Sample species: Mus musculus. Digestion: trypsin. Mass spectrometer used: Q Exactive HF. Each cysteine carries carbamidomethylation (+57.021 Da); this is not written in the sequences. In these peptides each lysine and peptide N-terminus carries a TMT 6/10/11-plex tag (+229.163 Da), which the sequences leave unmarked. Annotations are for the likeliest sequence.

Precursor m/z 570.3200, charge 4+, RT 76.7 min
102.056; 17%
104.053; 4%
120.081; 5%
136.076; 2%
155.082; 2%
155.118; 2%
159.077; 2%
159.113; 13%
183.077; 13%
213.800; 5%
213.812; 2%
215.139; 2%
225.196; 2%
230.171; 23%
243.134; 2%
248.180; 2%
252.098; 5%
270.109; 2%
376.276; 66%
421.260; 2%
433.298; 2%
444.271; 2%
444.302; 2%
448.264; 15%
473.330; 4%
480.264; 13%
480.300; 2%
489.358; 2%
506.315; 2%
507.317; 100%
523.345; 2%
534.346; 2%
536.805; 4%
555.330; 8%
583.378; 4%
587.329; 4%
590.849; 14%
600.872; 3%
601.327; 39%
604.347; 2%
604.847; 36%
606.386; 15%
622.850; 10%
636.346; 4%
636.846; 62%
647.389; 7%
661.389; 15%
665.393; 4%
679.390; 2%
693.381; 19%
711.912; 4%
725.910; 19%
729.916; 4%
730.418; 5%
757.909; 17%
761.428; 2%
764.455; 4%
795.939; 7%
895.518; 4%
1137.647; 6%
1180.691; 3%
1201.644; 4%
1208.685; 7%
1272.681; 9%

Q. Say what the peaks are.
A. 376.276 [y1], 507.317 [y2], 606.386 [y3], 764.455 [y5], 444.302 [b2], 480.264 [b6^2], 536.805 [b7^2], 1201.644 [b8], 601.327 [b8^2], 1272.681 [b9], 636.846 [b9^2], 693.381 [b10^2], 757.909 [b11^2], 583.378 [b3-17], 895.518 [b6-64], 1137.647 [b8-64], 1208.685 [b9-64], 159.077 [int. AS], 215.139 [int. IE-28], 243.134 [int. IE], 102.056 [E immonium], 104.053 [M immonium], 230.171 [tag ion]

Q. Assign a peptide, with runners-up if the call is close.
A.
  TIRPM(ox)DIEAIEASVMK (prob. 99%)

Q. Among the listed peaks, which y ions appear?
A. y1, y2, y3 and y5.

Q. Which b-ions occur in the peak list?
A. b2, b6, b7, b8, b9, b10 and b11.

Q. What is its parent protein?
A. Pyruvate dehydrogenase E1 component subunit beta, mitochondrial (Pdhb, Q9D051), residues 270 to 285.